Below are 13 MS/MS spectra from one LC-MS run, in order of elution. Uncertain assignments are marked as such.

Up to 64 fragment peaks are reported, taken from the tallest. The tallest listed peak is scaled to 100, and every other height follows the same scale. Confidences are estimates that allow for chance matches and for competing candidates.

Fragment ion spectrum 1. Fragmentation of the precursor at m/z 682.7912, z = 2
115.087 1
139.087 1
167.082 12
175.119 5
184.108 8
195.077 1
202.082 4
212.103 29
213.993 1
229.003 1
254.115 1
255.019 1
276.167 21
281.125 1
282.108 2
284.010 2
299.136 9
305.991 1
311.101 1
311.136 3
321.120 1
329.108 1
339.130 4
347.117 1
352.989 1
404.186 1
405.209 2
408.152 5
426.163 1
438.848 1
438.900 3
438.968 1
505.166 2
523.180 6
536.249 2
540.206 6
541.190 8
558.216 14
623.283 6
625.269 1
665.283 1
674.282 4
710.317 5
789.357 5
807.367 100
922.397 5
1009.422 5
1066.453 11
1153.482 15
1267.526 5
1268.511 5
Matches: {"PNSGSDPSSMETR": 0.99}
Interpreted peaks:
115.087 1 unknown
139.087 1 unknown
167.082 12 unknown
175.119 5 y1
184.108 8 a2
195.077 1 b2-NH3
202.082 4 int(NS)
212.103 29 b2
213.993 1 unknown
229.003 1 unknown
254.115 1 unknown
255.019 1 unknown
276.167 21 y2
281.125 1 b3-H2O
282.108 2 b3-NH3
284.010 2 unknown
299.136 9 b3
305.991 1 unknown
311.101 1 unknown
311.136 3 unknown
321.120 1 unknown
329.108 1 unknown
339.130 4 b4-NH3
347.117 1 int(SGSD)
352.989 1 unknown
404.186 1 y7(2+)
405.209 2 y3
408.152 5 unknown
426.163 1 b5-NH3
438.848 1 unknown
438.900 3 unknown
438.968 1 unknown
505.166 2 unknown
523.180 6 unknown
536.249 2 y4
540.206 6 b6-H2O
541.190 8 b6-NH3
558.216 14 b6
623.283 6 y5
625.269 1 unknown
665.283 1 unknown
674.282 4 parent-NH3(2+)
710.317 5 y6
789.357 5 y7-H2O
807.367 100 y7
922.397 5 y8
1009.422 5 y9
1066.453 11 y10
1153.482 15 y11
1267.526 5 y12
1268.511 5 unknown

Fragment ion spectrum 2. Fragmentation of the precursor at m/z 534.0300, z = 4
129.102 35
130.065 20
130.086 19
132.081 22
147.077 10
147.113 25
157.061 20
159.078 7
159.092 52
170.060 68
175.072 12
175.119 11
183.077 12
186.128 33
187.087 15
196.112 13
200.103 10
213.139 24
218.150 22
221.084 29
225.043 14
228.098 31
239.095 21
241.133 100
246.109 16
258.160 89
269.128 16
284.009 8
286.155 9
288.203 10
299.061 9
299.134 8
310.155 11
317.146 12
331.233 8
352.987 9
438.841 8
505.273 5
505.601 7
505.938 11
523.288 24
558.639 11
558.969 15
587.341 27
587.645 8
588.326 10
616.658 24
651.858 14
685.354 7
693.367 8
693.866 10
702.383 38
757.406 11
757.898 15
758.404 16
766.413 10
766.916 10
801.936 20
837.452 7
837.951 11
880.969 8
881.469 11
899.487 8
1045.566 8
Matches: {"WVSSAAQTEKGGRTQSQLAK": 0.99}
Interpreted peaks:
129.102 35 y1-H2O
130.065 20 unknown
130.086 19 y1-NH3
132.081 22 unknown
147.077 10 int(SS-CO)
147.113 25 y1
157.061 20 int(SS-H2O)
159.078 7 int(SA)
159.092 52 W immonium
170.060 68 unknown
175.072 12 int(SS)
175.119 11 unknown
183.077 12 unknown
186.128 33 unknown
187.087 15 unknown
196.112 13 unknown
200.103 10 int(AQ)
213.139 24 unknown
218.150 22 y2
221.084 29 unknown
225.043 14 unknown
228.098 31 int(SSA-H2O)
239.095 21 unknown
241.133 100 unknown
246.109 16 int(SSA)
258.160 89 a2
269.128 16 unknown
284.009 8 unknown
286.155 9 b2
288.203 10 unknown
299.061 9 unknown
299.134 8 int(TQS-H2O)
310.155 11 unknown
317.146 12 int(TQS)
331.233 8 y3
352.987 9 unknown
438.841 8 unknown
505.273 5 unknown
505.601 7 unknown
505.938 11 unknown
523.288 24 y10(2+)
558.639 11 y16(3+)
558.969 15 y16(3+) isotope
587.341 27 y11(2+)
587.645 8 y17(3+)
588.326 10 unknown
616.658 24 y18(3+)
651.858 14 y12(2+)
685.354 7 unknown
693.367 8 unknown
693.866 10 y13-NH3(2+)
702.383 38 y13(2+)
757.406 11 unknown
757.898 15 y14-NH3(2+)
758.404 16 y7-NH3
766.413 10 y14(2+)
766.916 10 y14(2+) isotope
801.936 20 y15(2+)
837.452 7 y16(2+)
837.951 11 y16(2+) isotope
880.969 8 y17(2+)
881.469 11 y17(2+) isotope
899.487 8 unknown
1045.566 8 y10

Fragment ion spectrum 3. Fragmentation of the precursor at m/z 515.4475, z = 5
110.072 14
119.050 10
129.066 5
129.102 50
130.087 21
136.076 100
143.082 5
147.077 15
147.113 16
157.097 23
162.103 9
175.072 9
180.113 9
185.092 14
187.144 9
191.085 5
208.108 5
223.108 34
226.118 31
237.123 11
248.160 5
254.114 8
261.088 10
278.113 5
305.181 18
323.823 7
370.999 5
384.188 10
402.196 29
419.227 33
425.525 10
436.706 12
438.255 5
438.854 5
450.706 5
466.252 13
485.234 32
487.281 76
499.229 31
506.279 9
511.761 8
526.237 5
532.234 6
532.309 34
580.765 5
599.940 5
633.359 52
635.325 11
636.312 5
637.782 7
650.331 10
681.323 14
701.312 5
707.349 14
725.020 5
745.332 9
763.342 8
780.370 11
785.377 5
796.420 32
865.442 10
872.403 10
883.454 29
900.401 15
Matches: {"PSSMETRAHYNSSNKSYTLNGTK": 0.99}
Interpreted peaks:
110.072 14 H immonium
119.050 10 unknown
129.066 5 unknown
129.102 50 y1-H2O
130.087 21 y1-NH3
136.076 100 Y immonium
143.082 5 unknown
147.077 15 int(SS-CO)
147.113 16 y1
157.097 23 a2
162.103 9 unknown
175.072 9 int(SS)
180.113 9 unknown
185.092 14 b2
187.144 9 unknown
191.085 5 unknown
208.108 5 unknown
223.108 34 unknown
226.118 31 unknown
237.123 11 unknown
248.160 5 y2
254.114 8 b3-H2O
261.088 10 int(ME)
278.113 5 int(YN)
305.181 18 y3
323.823 7 unknown
370.999 5 unknown
384.188 10 unknown
402.196 29 y4-NH3
419.227 33 y4
425.525 10 b11(3+)
436.706 12 unknown
438.255 5 unknown
438.854 5 unknown
450.706 5 unknown
466.252 13 int(TRAH)
485.234 32 unknown
487.281 76 unknown
499.229 31 b9(2+)
506.279 9 y9(2+)
511.761 8 unknown
526.237 5 unknown
532.234 6 unknown
532.309 34 y5
580.765 5 b10(2+)
599.940 5 unknown
633.359 52 y6
635.325 11 unknown
636.312 5 unknown
637.782 7 b11(2+)
650.331 10 y12(2+)
681.323 14 unknown
701.312 5 unknown
707.349 14 y13(2+)
725.020 5 unknown
745.332 9 unknown
763.342 8 unknown
780.370 11 y14-NH3(2+)
785.377 5 unknown
796.420 32 y7
865.442 10 y8-H2O
872.403 10 unknown
883.454 29 y8
900.401 15 unknown

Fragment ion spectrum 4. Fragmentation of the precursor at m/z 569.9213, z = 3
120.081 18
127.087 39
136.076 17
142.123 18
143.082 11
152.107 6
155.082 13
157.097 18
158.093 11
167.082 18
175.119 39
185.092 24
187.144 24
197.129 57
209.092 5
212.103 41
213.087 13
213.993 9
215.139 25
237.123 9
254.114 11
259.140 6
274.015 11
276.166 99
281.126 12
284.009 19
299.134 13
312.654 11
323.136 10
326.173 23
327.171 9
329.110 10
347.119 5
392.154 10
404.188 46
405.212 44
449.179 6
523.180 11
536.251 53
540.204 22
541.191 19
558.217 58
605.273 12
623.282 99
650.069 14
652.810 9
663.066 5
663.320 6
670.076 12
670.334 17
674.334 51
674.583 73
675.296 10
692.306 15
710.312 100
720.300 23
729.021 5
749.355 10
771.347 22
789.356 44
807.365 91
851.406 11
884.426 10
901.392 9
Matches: {"LTEPNSGSDPSSMETR": 0.99}
Interpreted peaks:
120.081 18 unknown
127.087 39 unknown
136.076 17 unknown
142.123 18 unknown
143.082 11 unknown
152.107 6 unknown
155.082 13 unknown
157.097 18 int(PS-CO)
158.093 11 y1-NH3
167.082 18 int(PS-H2O)
175.119 39 y1
185.092 24 int(PS)
187.144 24 a2
197.129 57 b2-H2O
209.092 5 unknown
212.103 41 int(PN)
213.087 13 int(DP)
213.993 9 unknown
215.139 25 b2
237.123 9 unknown
254.114 11 unknown
259.140 6 y2-NH3
274.015 11 unknown
276.166 99 y2
281.126 12 int(PNS-H2O)
284.009 19 unknown
299.134 13 int(PNS)
312.654 11 unknown
323.136 10 unknown
326.173 23 b3-H2O
327.171 9 unknown
329.110 10 unknown
347.119 5 int(SGSD)
392.154 10 unknown
404.188 46 y7(2+)
405.212 44 y3
449.179 6 unknown
523.180 11 unknown
536.251 53 y4
540.204 22 unknown
541.191 19 unknown
558.217 58 int(PNSGSD)
605.273 12 y5-H2O
623.282 99 y5
650.069 14 unknown
652.810 9 unknown
663.066 5 unknown
663.320 6 unknown
670.076 12 unknown
670.334 17 unknown
674.334 51 unknown
674.583 73 unknown
675.296 10 unknown
692.306 15 y6-H2O
710.312 100 y6
720.300 23 unknown
729.021 5 unknown
749.355 10 unknown
771.347 22 unknown
789.356 44 y7-H2O
807.365 91 y7
851.406 11 unknown
884.426 10 unknown
901.392 9 b9

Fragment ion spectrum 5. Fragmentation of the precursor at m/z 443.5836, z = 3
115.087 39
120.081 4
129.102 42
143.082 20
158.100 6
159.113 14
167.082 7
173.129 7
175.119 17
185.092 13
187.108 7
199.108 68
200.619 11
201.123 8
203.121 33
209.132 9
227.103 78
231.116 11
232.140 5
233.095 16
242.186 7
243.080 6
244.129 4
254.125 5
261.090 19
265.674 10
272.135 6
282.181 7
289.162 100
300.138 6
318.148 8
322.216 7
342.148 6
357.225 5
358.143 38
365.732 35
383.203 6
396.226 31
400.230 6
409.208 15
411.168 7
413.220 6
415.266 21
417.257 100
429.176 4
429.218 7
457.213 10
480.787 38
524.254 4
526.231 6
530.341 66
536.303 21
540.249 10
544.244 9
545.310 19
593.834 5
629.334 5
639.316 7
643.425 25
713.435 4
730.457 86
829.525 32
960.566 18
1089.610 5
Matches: {"AAPEMVSLLKRN": 0.99}
Interpreted peaks:
115.087 39 a2
120.081 4 unknown
129.102 42 unknown
143.082 20 b2
158.100 6 unknown
159.113 14 int(VS-CO)
167.082 7 unknown
173.129 7 int(SL-CO)
175.119 17 unknown
185.092 13 unknown
187.108 7 int(VS)
199.108 68 int(PE-CO)
200.619 11 y3-NH3(2+)
201.123 8 int(SL)
203.121 33 int(MV-CO)
209.132 9 y3(2+)
227.103 78 int(PE)
231.116 11 int(MV)
232.140 5 unknown
233.095 16 int(EM-CO)
242.186 7 int(LK)
243.080 6 int(EM-H2O)
244.129 4 unknown
254.125 5 unknown
261.090 19 int(EM)
265.674 10 y4(2+)
272.135 6 y2-NH3
282.181 7 unknown
289.162 100 y2
300.138 6 int(MVS-H2O)
318.148 8 int(MVS)
322.216 7 y5(2+)
342.148 6 unknown
357.225 5 unknown
358.143 38 int(PEM)
365.732 35 y6(2+)
383.203 6 unknown
396.226 31 y10(3+)
400.230 6 y3-NH3
409.208 15 unknown
411.168 7 unknown
413.220 6 unknown
415.266 21 y7(2+)
417.257 100 y3
429.176 4 unknown
429.218 7 unknown
457.213 10 int(PEMV)
480.787 38 y8(2+)
524.254 4 unknown
526.231 6 unknown
530.341 66 y4
536.303 21 y9-H2O(2+)
540.249 10 unknown
544.244 9 int(PEMVS)
545.310 19 y9(2+)
593.834 5 y10(2+)
629.334 5 unknown
639.316 7 unknown
643.425 25 y5
713.435 4 y6-NH3
730.457 86 y6
829.525 32 y7
960.566 18 y8
1089.610 5 y9

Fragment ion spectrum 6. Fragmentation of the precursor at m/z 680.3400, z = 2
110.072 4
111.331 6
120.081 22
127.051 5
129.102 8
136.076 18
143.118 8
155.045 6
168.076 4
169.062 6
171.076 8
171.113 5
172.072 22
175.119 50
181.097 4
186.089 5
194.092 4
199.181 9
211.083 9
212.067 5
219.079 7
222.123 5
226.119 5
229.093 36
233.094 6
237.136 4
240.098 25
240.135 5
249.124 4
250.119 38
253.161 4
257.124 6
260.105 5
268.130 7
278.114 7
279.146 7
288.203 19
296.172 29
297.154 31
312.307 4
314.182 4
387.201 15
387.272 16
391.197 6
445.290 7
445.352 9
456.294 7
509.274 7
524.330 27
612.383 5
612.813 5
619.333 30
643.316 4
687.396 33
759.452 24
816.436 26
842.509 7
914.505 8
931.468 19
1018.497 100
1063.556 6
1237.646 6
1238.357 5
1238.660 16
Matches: {"GNGISDEYHVIR": 0.90}
Interpreted peaks:
110.072 4 H immonium
111.331 6 unknown
120.081 22 unknown
127.051 5 unknown
129.102 8 unknown
136.076 18 Y immonium
143.118 8 int(GI-CO)
155.045 6 b2-NH3
168.076 4 unknown
169.062 6 unknown
171.076 8 unknown
171.113 5 int(GI)
172.072 22 b2
175.119 50 y1
181.097 4 unknown
186.089 5 unknown
194.092 4 unknown
199.181 9 unknown
211.083 9 b3-H2O
212.067 5 b3-NH3
219.079 7 unknown
222.123 5 unknown
226.119 5 unknown
229.093 36 b3
233.094 6 unknown
237.136 4 int(HV)
240.098 25 unknown
240.135 5 unknown
249.124 4 unknown
250.119 38 unknown
253.161 4 unknown
257.124 6 unknown
260.105 5 unknown
268.130 7 unknown
278.114 7 unknown
279.146 7 unknown
288.203 19 y2
296.172 29 unknown
297.154 31 unknown
312.307 4 unknown
314.182 4 unknown
387.201 15 unknown
387.272 16 y3
391.197 6 unknown
445.290 7 unknown
445.352 9 unknown
456.294 7 unknown
509.274 7 unknown
524.330 27 y4
612.383 5 unknown
612.813 5 unknown
619.333 30 unknown
643.316 4 y11-NH3(2+)
687.396 33 y5
759.452 24 unknown
816.436 26 y6
842.509 7 unknown
914.505 8 unknown
931.468 19 y7
1018.497 100 y8
1063.556 6 unknown
1237.646 6 unknown
1238.357 5 unknown
1238.660 16 unknown

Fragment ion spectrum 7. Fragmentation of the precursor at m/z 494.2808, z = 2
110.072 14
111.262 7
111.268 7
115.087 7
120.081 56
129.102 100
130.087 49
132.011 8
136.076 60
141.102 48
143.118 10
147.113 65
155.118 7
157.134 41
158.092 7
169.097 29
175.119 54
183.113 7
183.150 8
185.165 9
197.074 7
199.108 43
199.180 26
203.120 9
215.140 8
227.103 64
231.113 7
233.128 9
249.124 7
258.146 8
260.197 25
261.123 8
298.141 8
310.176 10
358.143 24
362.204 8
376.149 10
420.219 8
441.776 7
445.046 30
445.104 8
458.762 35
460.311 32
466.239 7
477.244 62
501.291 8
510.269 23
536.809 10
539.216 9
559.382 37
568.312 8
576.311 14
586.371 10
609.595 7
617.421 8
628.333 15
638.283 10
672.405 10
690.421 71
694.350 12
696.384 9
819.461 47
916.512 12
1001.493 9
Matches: {"APEMVSLLK": 0.99}
Interpreted peaks:
110.072 14 unknown
111.262 7 unknown
111.268 7 unknown
115.087 7 unknown
120.081 56 unknown
129.102 100 y1-H2O
130.087 49 y1-NH3
132.011 8 unknown
136.076 60 unknown
141.102 48 a2
143.118 10 unknown
147.113 65 y1
155.118 7 unknown
157.134 41 unknown
158.092 7 unknown
169.097 29 b2
175.119 54 unknown
183.113 7 unknown
183.150 8 unknown
185.165 9 unknown
197.074 7 unknown
199.108 43 unknown
199.180 26 unknown
203.120 9 unknown
215.140 8 unknown
227.103 64 unknown
231.113 7 unknown
233.128 9 unknown
249.124 7 unknown
258.146 8 unknown
260.197 25 y2
261.123 8 unknown
298.141 8 b3
310.176 10 unknown
358.143 24 int(PEM)
362.204 8 unknown
376.149 10 unknown
420.219 8 unknown
441.776 7 unknown
445.046 30 unknown
445.104 8 unknown
458.762 35 y8(2+)
460.311 32 y4
466.239 7 unknown
477.244 62 unknown
501.291 8 unknown
510.269 23 unknown
536.809 10 unknown
539.216 9 unknown
559.382 37 y5
568.312 8 unknown
576.311 14 unknown
586.371 10 unknown
609.595 7 unknown
617.421 8 unknown
628.333 15 unknown
638.283 10 unknown
672.405 10 y6-H2O
690.421 71 y6
694.350 12 unknown
696.384 9 unknown
819.461 47 y7
916.512 12 y8
1001.493 9 unknown

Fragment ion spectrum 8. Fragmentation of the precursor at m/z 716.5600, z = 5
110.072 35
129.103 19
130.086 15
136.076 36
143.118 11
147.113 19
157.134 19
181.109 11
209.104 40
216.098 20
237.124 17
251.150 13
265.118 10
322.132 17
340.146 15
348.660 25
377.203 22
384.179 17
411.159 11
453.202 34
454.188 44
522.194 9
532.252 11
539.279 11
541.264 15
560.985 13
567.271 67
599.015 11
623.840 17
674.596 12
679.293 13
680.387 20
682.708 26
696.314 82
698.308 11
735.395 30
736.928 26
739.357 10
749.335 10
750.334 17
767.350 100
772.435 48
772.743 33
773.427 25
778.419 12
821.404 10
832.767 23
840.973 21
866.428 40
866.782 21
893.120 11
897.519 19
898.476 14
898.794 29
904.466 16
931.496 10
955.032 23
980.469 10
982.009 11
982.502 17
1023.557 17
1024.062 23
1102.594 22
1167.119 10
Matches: {"HAMNLEAVNTYEGTHDIHALILGRAITGIQAFT as its M+1 isotope": 0.45, "HAMNLEAVNTYEGTHDIHALILGRAITGIQ(deam)AFT": 0.35}
Interpreted peaks under the best match:
110.072 35 H immonium
129.103 19 unknown
130.086 15 unknown
136.076 36 Y immonium
143.118 11 unknown
147.113 19 unknown
157.134 19 unknown
181.109 11 a2
209.104 40 b2
216.098 20 int(NT)
237.124 17 int(TY-CO)
251.150 13 int(IH)
265.118 10 int(TY)
322.132 17 b3-H2O
340.146 15 b3
348.660 25 b6(2+)
377.203 22 unknown
384.179 17 b7(2+)
411.159 11 unknown
453.202 34 unknown
454.188 44 b4
522.194 9 unknown
532.252 11 b10-H2O(2+)
539.279 11 a5
541.264 15 b10(2+)
560.985 13 unknown
567.271 67 b5
599.015 11 y17(3+)
623.840 17 unknown
674.596 12 unknown
679.293 13 b6-NH3
680.387 20 unknown
682.708 26 unknown
696.314 82 b6
698.308 11 unknown
735.395 30 unknown
736.928 26 unknown
739.357 10 a7
749.335 10 b7-H2O
750.334 17 b7-NH3
767.350 100 b7
772.435 48 unknown
772.743 33 unknown
773.427 25 unknown
778.419 12 unknown
821.404 10 unknown
832.767 23 unknown
840.973 21 unknown
866.428 40 b8
866.782 21 y24(3+)
893.120 11 unknown
897.519 19 unknown
898.476 14 unknown
898.794 29 unknown
904.466 16 y9-NH3
931.496 10 unknown
955.032 23 unknown
980.469 10 b9
982.009 11 unknown
982.502 17 unknown
1023.557 17 unknown
1024.062 23 y19(2+)
1102.594 22 unknown
1167.119 10 unknown

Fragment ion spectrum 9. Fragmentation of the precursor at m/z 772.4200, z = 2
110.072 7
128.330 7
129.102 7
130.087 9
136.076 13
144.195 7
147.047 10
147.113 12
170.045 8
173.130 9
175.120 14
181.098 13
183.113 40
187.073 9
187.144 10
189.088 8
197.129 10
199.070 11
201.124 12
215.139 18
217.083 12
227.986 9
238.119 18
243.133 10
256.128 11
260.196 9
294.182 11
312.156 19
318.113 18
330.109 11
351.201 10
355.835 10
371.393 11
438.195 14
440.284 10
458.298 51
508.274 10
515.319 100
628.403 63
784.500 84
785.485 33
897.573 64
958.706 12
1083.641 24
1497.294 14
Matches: {"ISEMGELGVLGPTIK": 0.90}
Interpreted peaks:
110.072 7 unknown
128.330 7 unknown
129.102 7 y1-H2O
130.087 9 y1-NH3
136.076 13 unknown
144.195 7 unknown
147.047 10 unknown
147.113 12 y1
170.045 8 unknown
173.130 9 a2
175.120 14 unknown
181.098 13 unknown
183.113 40 b2-H2O
187.073 9 int(GE)
187.144 10 int(TI-CO)
189.088 8 int(SE-CO)
197.129 10 int(TI-H2O)
199.070 11 int(SE-H2O)
201.124 12 b2
215.139 18 int(TI)
217.083 12 int(SE)
227.986 9 unknown
238.119 18 int(GPT-H2O)
243.133 10 int(EL)
256.128 11 int(GPT)
260.196 9 y2
294.182 11 unknown
312.156 19 b3-H2O
318.113 18 int(EMG)
330.109 11 unknown
351.201 10 unknown
355.835 10 unknown
371.393 11 unknown
438.195 14 unknown
440.284 10 y4-H2O
458.298 51 y4
508.274 10 unknown
515.319 100 y5
628.403 63 y6
784.500 84 y8
785.485 33 unknown
897.573 64 y9
958.706 12 unknown
1083.641 24 y11
1497.294 14 unknown

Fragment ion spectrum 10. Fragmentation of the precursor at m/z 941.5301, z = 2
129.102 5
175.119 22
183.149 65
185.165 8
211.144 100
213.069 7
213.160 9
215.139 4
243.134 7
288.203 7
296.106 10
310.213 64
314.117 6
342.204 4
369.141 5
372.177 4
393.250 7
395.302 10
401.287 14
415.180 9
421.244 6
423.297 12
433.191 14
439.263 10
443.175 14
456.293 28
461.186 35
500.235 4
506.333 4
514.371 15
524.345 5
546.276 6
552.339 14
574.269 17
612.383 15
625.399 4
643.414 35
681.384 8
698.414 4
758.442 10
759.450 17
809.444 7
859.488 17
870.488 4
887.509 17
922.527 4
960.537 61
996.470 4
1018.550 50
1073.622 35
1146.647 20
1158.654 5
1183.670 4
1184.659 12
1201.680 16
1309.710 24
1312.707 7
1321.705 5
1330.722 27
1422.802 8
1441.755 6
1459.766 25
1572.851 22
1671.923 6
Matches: {"PLVLEEQLTTDEILIR": 0.99}
Interpreted peaks:
129.102 5 unknown
175.119 22 y1
183.149 65 a2
185.165 8 int(LV-CO)
211.144 100 b2
213.069 7 unknown
213.160 9 int(LV)
215.139 4 int(LT)
243.134 7 int(LE)
288.203 7 y2
296.106 10 unknown
310.213 64 b3
314.117 6 unknown
342.204 4 int(VLE)
369.141 5 unknown
372.177 4 int(LEE)
393.250 7 unknown
395.302 10 a4
401.287 14 y3
415.180 9 unknown
421.244 6 unknown
423.297 12 b4
433.191 14 unknown
439.263 10 unknown
443.175 14 unknown
456.293 28 unknown
461.186 35 unknown
500.235 4 int(LEEQ)
506.333 4 unknown
514.371 15 y4
524.345 5 a5
546.276 6 unknown
552.339 14 b5
574.269 17 unknown
612.383 15 unknown
625.399 4 y5-H2O
643.414 35 y5
681.384 8 b6
698.414 4 unknown
758.442 10 y6
759.450 17 unknown
809.444 7 b7
859.488 17 y7
870.488 4 unknown
887.509 17 unknown
922.527 4 b8
960.537 61 y8
996.470 4 unknown
1018.550 50 unknown
1073.622 35 y9
1146.647 20 unknown
1158.654 5 unknown
1183.670 4 y10-H2O
1184.659 12 y10-NH3
1201.680 16 y10
1309.710 24 unknown
1312.707 7 y11-H2O
1321.705 5 unknown
1330.722 27 y11
1422.802 8 unknown
1441.755 6 y12-H2O
1459.766 25 y12
1572.851 22 y13
1671.923 6 y14

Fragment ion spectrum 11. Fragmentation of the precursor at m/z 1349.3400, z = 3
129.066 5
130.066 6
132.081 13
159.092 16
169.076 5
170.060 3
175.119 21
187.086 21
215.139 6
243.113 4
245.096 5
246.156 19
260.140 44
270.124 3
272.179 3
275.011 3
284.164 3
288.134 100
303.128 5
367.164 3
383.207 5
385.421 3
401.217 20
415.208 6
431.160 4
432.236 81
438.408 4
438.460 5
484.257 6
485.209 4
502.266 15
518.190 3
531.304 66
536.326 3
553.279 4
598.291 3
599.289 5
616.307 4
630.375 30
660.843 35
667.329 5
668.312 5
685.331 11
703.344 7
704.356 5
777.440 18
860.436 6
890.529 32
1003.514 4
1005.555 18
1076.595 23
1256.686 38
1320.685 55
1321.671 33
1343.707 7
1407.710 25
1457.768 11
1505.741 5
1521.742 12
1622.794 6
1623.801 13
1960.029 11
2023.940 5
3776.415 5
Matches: {"TRAHYNSSNKSYTLNGTKTWITNSPM(ox)ADLFVVWAR": 0.90}
Interpreted peaks:
129.066 5 unknown
130.066 6 unknown
132.081 13 unknown
159.092 16 W immonium
169.076 5 unknown
170.060 3 unknown
175.119 21 y1
187.086 21 unknown
215.139 6 int(TL)
243.113 4 unknown
245.096 5 int(PM(ox))
246.156 19 y2
260.140 44 int(TW-CO)
270.124 3 int(TW-H2O)
272.179 3 unknown
275.011 3 unknown
284.164 3 unknown
288.134 100 int(TW)
303.128 5 int(TNS)
367.164 3 unknown
383.207 5 int(TWI-H2O)
385.421 3 unknown
401.217 20 int(TWI)
415.208 6 y3-NH3
431.160 4 int(PM(ox)AD)
432.236 81 y3
438.408 4 unknown
438.460 5 unknown
484.257 6 unknown
485.209 4 unknown
502.266 15 int(TWIT)
518.190 3 unknown
531.304 66 y4
536.326 3 unknown
553.279 4 unknown
598.291 3 unknown
599.289 5 unknown
616.307 4 unknown
630.375 30 y5
660.843 35 y11(2+)
667.329 5 unknown
668.312 5 unknown
685.331 11 unknown
703.344 7 unknown
704.356 5 y12(2+)
777.440 18 y6
860.436 6 unknown
890.529 32 y7
1003.514 4 b18-H2O(2+)
1005.555 18 y8
1076.595 23 y9
1256.686 38 y11-CH4SO
1320.685 55 y11
1321.671 33 unknown
1343.707 7 y12-CH4SO
1407.710 25 y12
1457.768 11 unknown
1505.741 5 unknown
1521.742 12 y13
1622.794 6 y14
1623.801 13 b14
1960.029 11 unknown
2023.940 5 unknown
3776.415 5 unknown

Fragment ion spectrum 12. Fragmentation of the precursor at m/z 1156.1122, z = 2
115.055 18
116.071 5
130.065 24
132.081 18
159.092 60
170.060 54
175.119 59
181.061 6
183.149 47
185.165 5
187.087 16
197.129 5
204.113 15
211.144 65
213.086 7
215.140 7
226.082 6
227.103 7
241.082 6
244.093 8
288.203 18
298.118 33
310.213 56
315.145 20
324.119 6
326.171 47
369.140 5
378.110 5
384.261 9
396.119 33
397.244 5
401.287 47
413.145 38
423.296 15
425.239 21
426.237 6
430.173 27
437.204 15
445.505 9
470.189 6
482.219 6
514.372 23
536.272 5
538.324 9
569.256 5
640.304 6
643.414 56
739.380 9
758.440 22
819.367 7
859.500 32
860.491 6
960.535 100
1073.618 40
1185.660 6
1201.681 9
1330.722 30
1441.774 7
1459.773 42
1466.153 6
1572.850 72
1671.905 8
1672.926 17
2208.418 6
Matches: {"WQDPLVLEEQLTTDEILIR": 0.99}
Interpreted peaks:
115.055 18 unknown
116.071 5 unknown
130.065 24 unknown
132.081 18 unknown
159.092 60 W immonium
170.060 54 unknown
175.119 59 y1
181.061 6 unknown
183.149 47 int(PL-CO)
185.165 5 unknown
187.087 16 unknown
197.129 5 int(LT-H2O)
204.113 15 unknown
211.144 65 int(PL)
213.086 7 int(DP)
215.140 7 int(LT)
226.082 6 unknown
227.103 7 unknown
241.082 6 unknown
244.093 8 int(QD)
288.203 18 y2
298.118 33 b2-NH3
310.213 56 int(PLV)
315.145 20 b2
324.119 6 unknown
326.171 47 int(DPL)
369.140 5 unknown
378.110 5 unknown
384.261 9 y3-NH3
396.119 33 unknown
397.244 5 unknown
401.287 47 y3
413.145 38 b3-NH3
423.296 15 int(PLVL)
425.239 21 int(DPLV)
426.237 6 unknown
430.173 27 b3
437.204 15 unknown
445.505 9 unknown
470.189 6 unknown
482.219 6 unknown
514.372 23 y4
536.272 5 unknown
538.324 9 unknown
569.256 5 unknown
640.304 6 b5
643.414 56 y5
739.380 9 b6
758.440 22 y6
819.367 7 unknown
859.500 32 unknown
860.491 6 unknown
960.535 100 y8
1073.618 40 y9
1185.660 6 unknown
1201.681 9 y10
1330.722 30 y11
1441.774 7 unknown
1459.773 42 y12
1466.153 6 unknown
1572.850 72 y13
1671.905 8 y14
1672.926 17 unknown
2208.418 6 unknown

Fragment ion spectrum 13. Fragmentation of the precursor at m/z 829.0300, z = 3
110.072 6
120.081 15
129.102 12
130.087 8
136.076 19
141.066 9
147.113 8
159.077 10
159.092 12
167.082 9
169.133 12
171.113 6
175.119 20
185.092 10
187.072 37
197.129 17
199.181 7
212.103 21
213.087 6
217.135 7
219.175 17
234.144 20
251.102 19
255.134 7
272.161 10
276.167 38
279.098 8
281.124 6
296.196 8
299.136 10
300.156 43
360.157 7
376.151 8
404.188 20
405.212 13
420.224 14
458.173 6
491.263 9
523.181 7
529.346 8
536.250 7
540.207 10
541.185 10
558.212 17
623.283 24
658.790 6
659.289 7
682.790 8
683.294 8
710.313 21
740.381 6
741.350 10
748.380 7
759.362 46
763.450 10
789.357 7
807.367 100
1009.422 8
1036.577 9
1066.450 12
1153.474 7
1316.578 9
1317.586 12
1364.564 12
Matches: {"ELLGC(cam)FGLTEPN(deam)SGSDPSSMETR": 0.60, "ELLGC(cam)FGLTEPNSGSDPSSMETR as its M+1 isotope": 0.40}
The extra dalton could be deamidation or an isotope peak.
Interpreted peaks under the best match:
110.072 6 unknown
120.081 15 F immonium
129.102 12 unknown
130.087 8 unknown
136.076 19 unknown
141.066 9 unknown
147.113 8 unknown
159.077 10 unknown
159.092 12 unknown
167.082 9 unknown
169.133 12 unknown
171.113 6 unknown
175.119 20 y1
185.092 10 unknown
187.072 37 unknown
197.129 17 unknown
199.181 7 unknown
212.103 21 unknown
213.087 6 unknown
217.135 7 unknown
219.175 17 unknown
234.144 20 unknown
251.102 19 unknown
255.134 7 unknown
272.161 10 int(GLT)
276.167 38 y2
279.098 8 unknown
281.124 6 unknown
296.196 8 unknown
299.136 10 unknown
300.156 43 unknown
360.157 7 unknown
376.151 8 unknown
404.188 20 y7(2+)
405.212 13 y3
420.224 14 unknown
458.173 6 unknown
491.263 9 unknown
523.181 7 unknown
529.346 8 unknown
536.250 7 y4
540.207 10 unknown
541.185 10 unknown
558.212 17 unknown
623.283 24 y5
658.790 6 unknown
659.289 7 unknown
682.790 8 unknown
683.294 8 unknown
710.313 21 y6
740.381 6 unknown
741.350 10 unknown
748.380 7 unknown
759.362 46 unknown
763.450 10 unknown
789.357 7 y7-H2O
807.367 100 y7
1009.422 8 y9
1036.577 9 unknown
1066.450 12 y10
1153.474 7 y11
1316.578 9 unknown
1317.586 12 unknown
1364.564 12 unknown

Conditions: Sample from Homo sapiens. Frag. method: HCD.